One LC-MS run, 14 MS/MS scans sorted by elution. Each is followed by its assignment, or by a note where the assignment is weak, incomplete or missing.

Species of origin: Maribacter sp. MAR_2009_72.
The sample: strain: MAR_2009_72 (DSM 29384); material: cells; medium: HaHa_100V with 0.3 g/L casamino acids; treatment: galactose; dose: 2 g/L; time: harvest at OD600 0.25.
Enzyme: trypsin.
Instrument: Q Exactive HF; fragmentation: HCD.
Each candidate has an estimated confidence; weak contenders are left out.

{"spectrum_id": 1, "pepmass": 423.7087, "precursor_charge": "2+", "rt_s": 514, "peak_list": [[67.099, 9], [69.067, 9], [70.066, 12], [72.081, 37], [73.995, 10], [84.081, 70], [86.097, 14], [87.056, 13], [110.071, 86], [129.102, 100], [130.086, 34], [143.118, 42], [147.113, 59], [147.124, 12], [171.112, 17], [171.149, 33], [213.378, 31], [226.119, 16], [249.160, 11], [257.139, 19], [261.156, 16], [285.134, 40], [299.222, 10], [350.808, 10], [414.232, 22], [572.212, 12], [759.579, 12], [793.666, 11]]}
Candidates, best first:
- HFTEANK (prob. 40%)
- anything else (prob. 60%)
Assignments: 84.08 imm. K-NH3, 87.06 imm. N, 110.07 imm. H, 129.10 y1-H2O, 130.09 y1-NH3, 147.11 y1, 257.14 a2, 261.16 y2, 285.13 b2

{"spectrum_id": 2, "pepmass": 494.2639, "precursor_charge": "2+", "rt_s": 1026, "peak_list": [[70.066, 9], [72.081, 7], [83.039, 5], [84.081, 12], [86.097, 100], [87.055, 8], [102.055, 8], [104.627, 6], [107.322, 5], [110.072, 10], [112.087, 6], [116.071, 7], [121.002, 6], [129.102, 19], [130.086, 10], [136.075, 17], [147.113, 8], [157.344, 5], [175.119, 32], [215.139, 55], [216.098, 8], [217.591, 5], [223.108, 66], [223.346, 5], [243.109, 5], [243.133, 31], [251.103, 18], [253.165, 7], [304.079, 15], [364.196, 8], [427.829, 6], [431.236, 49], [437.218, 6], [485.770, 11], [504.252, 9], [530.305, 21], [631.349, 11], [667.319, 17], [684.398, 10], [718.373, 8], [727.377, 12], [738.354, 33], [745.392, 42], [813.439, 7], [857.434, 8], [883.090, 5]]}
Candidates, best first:
- LENTVANAR (prob. 90%)
Assignments: 72.08 imm. V, 86.10 imm. L/I, 87.06 imm. N, 102.06 imm. E, 112.09 imm. R-NH3, 175.12 y1, 215.14 a2, 216.10 int. NT, 243.13 b2, 364.20 y7-H2O++, 431.24 y4, 530.31 y5, 631.35 y6, 727.38 y7-H2O, 745.39 y7

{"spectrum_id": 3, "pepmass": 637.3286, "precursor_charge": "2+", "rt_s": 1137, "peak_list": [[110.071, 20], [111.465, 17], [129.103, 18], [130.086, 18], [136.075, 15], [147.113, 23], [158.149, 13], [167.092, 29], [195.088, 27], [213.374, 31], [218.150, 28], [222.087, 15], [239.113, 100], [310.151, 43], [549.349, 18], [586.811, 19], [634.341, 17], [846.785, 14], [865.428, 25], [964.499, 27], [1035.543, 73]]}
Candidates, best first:
- THAVNQELYAK (prob. 95%)
Assignments: 110.07 imm. H, 129.10 y1-H2O, 130.09 y1-NH3, 136.08 imm. Y, 147.11 y1, 218.15 y2, 239.11 b2, 310.15 b3, 586.81 y10++, 865.43 y7, 964.50 y8, 1035.54 y9

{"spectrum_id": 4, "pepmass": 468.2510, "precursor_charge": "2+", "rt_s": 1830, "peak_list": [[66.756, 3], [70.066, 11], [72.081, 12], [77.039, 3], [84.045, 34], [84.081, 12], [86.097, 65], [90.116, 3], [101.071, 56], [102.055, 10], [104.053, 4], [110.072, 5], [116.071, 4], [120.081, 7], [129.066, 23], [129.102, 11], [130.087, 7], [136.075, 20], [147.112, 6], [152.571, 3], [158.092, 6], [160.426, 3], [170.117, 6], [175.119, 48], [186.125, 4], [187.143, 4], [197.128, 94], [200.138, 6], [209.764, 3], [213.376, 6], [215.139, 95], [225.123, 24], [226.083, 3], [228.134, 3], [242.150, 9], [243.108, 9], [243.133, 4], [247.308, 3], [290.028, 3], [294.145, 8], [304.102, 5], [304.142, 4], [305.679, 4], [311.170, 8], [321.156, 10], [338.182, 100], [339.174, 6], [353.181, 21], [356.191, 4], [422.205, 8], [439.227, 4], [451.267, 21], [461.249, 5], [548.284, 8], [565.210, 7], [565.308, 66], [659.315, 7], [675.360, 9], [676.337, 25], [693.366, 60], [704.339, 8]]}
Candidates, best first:
- EIQNIYR (prob. 95%)
Assignments: 84.05 imm. E-H2O, 86.10 imm. L/I, 101.07 imm. Q, 102.06 a1, 136.08 imm. Y, 158.09 y1-NH3, 175.12 y1, 200.14 int. NI-CO, 215.14 a2, 225.12 b2-H2O, 228.13 int. NI, 242.15 int. IQ, 243.11 int. QN, 243.13 b2, 321.16 y2-NH3, 338.18 y2, 353.18 b3-H2O, 356.19 int. IQN, 451.27 y3, 548.28 y4-NH3, 565.31 y4, 676.34 y5-NH3, 693.37 y5

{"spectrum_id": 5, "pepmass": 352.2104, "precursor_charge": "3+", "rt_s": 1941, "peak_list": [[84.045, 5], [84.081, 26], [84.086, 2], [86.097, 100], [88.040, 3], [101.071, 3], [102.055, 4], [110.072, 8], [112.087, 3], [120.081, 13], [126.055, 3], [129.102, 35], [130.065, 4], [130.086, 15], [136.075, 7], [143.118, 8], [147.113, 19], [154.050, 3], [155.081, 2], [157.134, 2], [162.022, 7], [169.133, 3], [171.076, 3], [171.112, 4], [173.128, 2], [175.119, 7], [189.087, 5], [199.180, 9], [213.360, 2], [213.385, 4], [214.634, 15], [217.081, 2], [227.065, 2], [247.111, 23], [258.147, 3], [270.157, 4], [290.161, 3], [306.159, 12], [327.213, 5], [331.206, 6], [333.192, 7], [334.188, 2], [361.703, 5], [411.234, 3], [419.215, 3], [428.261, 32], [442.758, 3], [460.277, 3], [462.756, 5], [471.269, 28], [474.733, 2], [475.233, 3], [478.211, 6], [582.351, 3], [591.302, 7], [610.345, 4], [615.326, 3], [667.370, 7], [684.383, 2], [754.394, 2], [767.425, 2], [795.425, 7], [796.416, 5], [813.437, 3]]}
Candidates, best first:
- LGIRPWGQK (prob. 75%)
- anything else (prob. 25%)
Assignments: 84.05 imm. Q-NH3, 84.08 imm. K-NH3, 86.10 imm. L/I, 101.07 imm. Q, 112.09 imm. R-NH3, 129.10 y1-H2O, 130.09 y1-NH3, 143.12 a2, 147.11 y1, 171.11 b2, 258.15 y2-NH3, 327.21 int. GIR, 442.76 y7++, 462.76 y8-NH3++, 471.27 y8++, 615.33 y5, 754.39 y6-NH3

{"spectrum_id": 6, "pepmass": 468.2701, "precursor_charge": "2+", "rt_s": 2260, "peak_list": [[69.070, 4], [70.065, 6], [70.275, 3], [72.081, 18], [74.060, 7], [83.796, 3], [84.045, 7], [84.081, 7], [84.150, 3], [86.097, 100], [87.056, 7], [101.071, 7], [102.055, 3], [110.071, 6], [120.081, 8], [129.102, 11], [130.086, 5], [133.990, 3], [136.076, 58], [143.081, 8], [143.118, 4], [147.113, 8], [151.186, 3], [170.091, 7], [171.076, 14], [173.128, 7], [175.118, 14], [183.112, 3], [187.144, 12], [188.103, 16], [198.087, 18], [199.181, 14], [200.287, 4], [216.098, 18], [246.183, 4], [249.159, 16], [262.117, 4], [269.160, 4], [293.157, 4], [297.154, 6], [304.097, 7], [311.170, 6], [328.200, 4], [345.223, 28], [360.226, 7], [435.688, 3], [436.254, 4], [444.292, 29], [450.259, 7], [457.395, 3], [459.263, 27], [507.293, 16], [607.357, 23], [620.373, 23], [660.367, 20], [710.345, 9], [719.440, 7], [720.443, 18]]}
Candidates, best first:
- QSLYVGIR (prob. 90%)
Assignments: 72.08 imm. V, 84.05 imm. Q-NH3, 86.10 imm. L/I, 101.07 a1, 136.08 imm. Y, 175.12 y1, 188.10 a2, 198.09 b2-H2O, 216.10 b2, 311.17 b3-H2O, 328.20 y3-NH3, 345.22 y3, 444.29 y4, 459.26 p-H2O++, 607.36 y5, 720.44 y6

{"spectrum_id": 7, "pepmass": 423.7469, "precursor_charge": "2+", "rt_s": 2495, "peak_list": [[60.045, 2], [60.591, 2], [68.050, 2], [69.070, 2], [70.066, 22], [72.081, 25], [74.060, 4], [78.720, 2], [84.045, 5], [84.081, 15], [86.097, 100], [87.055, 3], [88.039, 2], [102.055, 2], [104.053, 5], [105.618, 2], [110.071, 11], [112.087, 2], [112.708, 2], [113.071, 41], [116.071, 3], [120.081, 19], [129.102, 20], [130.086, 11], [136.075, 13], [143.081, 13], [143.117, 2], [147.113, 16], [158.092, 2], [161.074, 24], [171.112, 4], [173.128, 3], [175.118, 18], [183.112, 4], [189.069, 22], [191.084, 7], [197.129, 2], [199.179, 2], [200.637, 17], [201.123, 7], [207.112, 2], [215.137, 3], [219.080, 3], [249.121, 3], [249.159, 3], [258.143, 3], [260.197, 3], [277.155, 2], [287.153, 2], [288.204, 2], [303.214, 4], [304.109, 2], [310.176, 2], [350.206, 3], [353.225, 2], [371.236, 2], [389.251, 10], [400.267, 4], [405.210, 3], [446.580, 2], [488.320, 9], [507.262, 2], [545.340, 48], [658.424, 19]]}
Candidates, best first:
- GMLGVTIR (prob. 95%)
Assignments: 72.08 imm. V, 74.06 imm. T, 86.10 imm. L/I, 104.05 imm. M, 112.09 imm. R-NH3, 143.12 int. LG-CO, 158.09 y1-NH3, 161.07 a2, 171.11 int. LG, 173.13 int. VT-CO, 175.12 y1, 183.11 int. VT-H2O, 189.07 b2, 197.13 int. TI-H2O, 201.12 int. VT, 215.14 int. TI, 258.14 int. GVT, 288.20 y2, 371.24 y3-H2O, 389.25 y3, 488.32 y4, 545.34 y5, 658.42 y6

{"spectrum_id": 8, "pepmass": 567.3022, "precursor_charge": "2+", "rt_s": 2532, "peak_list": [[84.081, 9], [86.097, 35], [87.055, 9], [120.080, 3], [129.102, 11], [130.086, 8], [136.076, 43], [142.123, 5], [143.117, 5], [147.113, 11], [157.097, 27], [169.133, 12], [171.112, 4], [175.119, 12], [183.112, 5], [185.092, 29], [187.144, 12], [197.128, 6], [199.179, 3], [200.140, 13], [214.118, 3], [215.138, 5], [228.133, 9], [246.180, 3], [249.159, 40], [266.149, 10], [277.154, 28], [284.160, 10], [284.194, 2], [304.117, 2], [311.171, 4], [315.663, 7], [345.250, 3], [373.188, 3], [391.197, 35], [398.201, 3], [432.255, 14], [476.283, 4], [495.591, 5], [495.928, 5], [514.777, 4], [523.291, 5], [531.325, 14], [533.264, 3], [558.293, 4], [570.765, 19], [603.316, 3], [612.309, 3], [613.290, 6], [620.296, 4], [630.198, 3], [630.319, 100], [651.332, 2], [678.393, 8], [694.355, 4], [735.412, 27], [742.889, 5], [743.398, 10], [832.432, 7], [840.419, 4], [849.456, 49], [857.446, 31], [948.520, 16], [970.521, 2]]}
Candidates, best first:
- SPVDGFVGSIR (prob. 98%)
Assignments: 86.10 imm. L/I, 120.08 imm. F, 157.10 a2, 175.12 y1, 185.09 b2, 266.15 b3-H2O, 284.16 b3, 391.20 int. FVGS, 432.26 y4, 514.78 y10-H2O++, 531.33 y5, 558.29 p-H2O++, 678.39 y6, 735.41 y7, 832.43 y8-H2O

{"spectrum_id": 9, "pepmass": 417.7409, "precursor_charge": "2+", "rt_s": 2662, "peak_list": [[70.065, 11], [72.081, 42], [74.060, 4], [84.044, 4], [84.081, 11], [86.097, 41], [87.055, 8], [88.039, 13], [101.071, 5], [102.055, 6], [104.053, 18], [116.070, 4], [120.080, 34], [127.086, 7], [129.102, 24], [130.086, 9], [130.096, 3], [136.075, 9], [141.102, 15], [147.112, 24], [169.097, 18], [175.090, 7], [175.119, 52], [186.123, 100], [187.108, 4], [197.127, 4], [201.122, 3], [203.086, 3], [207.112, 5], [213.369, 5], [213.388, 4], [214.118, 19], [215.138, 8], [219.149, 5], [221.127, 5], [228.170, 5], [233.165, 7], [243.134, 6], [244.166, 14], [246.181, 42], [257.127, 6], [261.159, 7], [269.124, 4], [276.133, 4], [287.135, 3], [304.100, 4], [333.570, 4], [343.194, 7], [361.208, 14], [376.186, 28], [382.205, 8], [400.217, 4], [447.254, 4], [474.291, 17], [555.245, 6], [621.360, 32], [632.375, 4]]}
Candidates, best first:
- NVFLDVK (prob. 90%)
Assignments: 72.08 imm. V, 84.08 imm. K-NH3, 86.10 imm. L/I, 87.06 a1, 88.04 imm. D, 120.08 imm. F, 129.10 y1-H2O, 130.09 y1-NH3, 147.11 y1, 186.12 a2, 214.12 b2, 228.17 y2-H2O, 233.17 int. FL-CO, 246.18 y2, 261.16 int. FL, 343.19 y3-H2O, 361.21 y3, 376.19 int. FLD, 474.29 y4, 621.36 y5

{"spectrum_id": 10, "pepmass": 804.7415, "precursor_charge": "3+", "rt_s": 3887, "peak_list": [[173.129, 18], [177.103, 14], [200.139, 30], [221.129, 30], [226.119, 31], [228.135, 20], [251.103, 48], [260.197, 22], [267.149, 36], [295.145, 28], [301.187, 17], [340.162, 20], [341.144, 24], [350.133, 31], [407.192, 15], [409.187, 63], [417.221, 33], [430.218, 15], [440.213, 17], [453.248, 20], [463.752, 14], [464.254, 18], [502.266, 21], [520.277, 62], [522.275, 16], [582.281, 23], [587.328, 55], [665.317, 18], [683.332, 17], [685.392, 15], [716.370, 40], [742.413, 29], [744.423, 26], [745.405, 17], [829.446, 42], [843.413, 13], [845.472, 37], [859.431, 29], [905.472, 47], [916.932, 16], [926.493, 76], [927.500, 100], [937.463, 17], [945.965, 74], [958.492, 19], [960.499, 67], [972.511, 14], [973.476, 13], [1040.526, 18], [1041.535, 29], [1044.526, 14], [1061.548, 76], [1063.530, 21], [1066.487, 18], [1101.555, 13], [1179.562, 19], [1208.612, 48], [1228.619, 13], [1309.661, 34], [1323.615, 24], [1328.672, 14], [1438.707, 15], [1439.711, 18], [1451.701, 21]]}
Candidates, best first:
- FFDLPQATKDKYEIEGIGGQR (prob. 90%)
Assignments: 267.15 a2, 295.15 b2, 417.22 y4, 587.33 y6, 716.37 y7, 829.45 y8, 958.49 y9
Probable second peptide in the scan: DAYFATGQNITWNPSGPSSLGPK/3 at m/z 803.39, with 301.19 y3, 350.13 b3, 685.39 y7, 742.41 y8, 926.49 y10

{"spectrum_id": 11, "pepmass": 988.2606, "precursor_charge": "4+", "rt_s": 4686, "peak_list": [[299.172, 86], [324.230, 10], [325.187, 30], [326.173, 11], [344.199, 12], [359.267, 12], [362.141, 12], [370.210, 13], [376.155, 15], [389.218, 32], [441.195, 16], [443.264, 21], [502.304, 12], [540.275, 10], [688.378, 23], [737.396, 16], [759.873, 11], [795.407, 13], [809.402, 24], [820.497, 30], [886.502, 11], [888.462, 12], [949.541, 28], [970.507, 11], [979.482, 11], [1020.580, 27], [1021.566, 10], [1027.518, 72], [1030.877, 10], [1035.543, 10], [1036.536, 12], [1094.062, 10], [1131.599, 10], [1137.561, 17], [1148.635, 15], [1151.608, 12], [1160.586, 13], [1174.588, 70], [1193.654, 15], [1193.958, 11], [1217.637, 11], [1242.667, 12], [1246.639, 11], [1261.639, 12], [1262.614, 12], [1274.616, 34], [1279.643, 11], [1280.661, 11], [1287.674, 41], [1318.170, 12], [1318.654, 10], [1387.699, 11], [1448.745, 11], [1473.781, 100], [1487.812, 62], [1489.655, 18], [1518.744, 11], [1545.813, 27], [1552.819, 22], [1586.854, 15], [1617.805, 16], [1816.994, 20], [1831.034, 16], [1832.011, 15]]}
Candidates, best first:
- LNAATEM[Oxidation]LPLSMTHWGNIHPFVPVEQAEGYQIVLK (prob. 55%)
- LNAATEMLPLSM[Oxidation]THWGNIHPFVPVEQAEGYQIVLK (prob. 35%)
The fragments leave the site open.
Assignments, taking the likeliest candidate: 299.17 b3, 324.23 int. LPL, 326.17 int. PVE, 344.20 int. PFV, 359.27 y3, 370.21 b4, 443.26 int. FVPV, 737.40 y13++, 820.50 y7, 949.54 y8, 1020.58 y9, 1030.88 y27+++, 1131.60 y10-NH3, 1148.64 y10, 1160.59 y30+++, 1279.64 y34+++, 1473.78 y13, 1545.81 y27++, 1816.99 y16

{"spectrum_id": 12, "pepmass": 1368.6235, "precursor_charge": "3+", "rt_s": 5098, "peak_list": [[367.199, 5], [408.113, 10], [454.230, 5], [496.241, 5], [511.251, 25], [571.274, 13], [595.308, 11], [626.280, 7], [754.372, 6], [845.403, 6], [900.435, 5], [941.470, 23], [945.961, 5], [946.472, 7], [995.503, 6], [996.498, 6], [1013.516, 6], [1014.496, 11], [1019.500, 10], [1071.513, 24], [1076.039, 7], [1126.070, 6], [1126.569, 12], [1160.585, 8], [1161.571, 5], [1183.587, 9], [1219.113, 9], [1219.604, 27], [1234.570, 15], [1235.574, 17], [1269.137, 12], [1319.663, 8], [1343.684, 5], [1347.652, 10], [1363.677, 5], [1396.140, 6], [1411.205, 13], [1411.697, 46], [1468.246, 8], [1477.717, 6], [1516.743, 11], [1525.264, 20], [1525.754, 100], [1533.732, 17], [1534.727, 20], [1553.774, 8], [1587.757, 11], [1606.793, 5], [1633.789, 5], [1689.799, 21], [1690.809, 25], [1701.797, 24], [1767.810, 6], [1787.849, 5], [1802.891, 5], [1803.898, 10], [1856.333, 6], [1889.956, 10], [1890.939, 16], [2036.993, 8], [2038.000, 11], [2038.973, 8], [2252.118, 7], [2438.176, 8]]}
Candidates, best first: no confident match

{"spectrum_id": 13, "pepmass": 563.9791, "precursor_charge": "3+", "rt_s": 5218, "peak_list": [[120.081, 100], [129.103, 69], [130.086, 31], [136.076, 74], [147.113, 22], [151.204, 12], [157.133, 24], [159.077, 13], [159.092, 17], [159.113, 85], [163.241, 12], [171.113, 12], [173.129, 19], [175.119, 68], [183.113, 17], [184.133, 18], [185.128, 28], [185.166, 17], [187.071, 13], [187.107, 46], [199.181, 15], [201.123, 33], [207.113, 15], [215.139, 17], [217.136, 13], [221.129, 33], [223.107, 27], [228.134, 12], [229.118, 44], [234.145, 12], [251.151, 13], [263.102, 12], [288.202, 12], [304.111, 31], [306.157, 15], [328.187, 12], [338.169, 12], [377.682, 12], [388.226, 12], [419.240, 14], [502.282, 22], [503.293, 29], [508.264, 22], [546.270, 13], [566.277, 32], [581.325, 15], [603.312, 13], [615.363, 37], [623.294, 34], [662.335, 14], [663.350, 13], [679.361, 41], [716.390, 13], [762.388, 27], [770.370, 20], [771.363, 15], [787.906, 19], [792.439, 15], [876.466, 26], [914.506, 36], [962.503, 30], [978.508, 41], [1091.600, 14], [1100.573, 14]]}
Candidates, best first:
- SVVELAIGEIIM[Oxidation]LMR (prob. 98%)
Assignments: 159.11 a2, 175.12 y1, 187.11 b2, 306.16 y2, 328.19 int. VVE, 419.24 y3, 502.28 y4-CH4SO, 566.28 y4, 581.33 b6-H2O, 615.36 y5-CH4SO, 662.34 y5-NH3, 679.36 y5, 792.44 y6, 914.51 y8-CH4SO, 978.51 y8, 1091.60 y9

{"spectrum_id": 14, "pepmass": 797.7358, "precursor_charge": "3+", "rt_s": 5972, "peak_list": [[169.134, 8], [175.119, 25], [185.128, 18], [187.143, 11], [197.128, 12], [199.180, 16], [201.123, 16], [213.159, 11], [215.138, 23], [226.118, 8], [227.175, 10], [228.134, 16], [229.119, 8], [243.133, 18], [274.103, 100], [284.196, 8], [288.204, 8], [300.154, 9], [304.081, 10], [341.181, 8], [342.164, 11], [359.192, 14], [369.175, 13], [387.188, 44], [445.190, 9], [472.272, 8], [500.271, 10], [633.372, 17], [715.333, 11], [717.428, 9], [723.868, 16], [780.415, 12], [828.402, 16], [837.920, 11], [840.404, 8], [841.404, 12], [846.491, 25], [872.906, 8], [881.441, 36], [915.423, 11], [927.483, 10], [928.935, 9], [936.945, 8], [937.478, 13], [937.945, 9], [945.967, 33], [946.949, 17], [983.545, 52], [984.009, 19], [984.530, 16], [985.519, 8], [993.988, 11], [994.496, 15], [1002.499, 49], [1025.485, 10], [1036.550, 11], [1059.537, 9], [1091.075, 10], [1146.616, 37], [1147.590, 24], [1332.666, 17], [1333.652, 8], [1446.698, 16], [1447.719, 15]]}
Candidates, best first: not identified